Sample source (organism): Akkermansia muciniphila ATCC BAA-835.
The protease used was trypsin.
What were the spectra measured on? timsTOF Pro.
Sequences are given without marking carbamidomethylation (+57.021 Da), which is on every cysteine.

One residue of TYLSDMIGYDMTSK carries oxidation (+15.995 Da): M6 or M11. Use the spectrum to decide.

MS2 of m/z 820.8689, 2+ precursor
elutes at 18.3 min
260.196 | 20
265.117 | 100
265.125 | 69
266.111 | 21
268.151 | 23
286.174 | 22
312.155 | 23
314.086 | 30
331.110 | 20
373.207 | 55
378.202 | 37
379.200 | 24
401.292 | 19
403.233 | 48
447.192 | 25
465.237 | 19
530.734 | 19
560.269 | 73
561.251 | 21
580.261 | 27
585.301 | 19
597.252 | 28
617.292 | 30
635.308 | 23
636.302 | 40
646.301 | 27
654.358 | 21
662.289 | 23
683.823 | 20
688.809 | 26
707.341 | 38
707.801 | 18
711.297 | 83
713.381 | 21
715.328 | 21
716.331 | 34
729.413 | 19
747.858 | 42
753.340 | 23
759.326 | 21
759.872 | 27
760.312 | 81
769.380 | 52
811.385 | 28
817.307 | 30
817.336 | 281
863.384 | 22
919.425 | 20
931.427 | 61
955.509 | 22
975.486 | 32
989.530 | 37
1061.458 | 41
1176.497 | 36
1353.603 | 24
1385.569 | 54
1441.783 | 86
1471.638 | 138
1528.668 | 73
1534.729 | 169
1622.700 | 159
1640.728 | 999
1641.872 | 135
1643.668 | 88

The modification is assigned to M11: TYLSDMIGYDM[+15.9949]TSK. The signal assigned to b6 at 711.297, y6 at 760.312 and y7 at 817.336 is compatible with M11 and not with M6.

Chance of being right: 0.90
Annotated peaks: 597.252 -> y5 | 760.312 -> y6 | 817.336 -> y7 | 1061.458 -> y9 | 1176.497 -> y10 | 688.809 -> y12^2 | 265.117 -> b2 | 378.202 -> b3 | 465.237 -> b4 | 580.261 -> b5 | 711.297 -> b6 | 753.340 -> y7-64 | 863.384 -> b8-18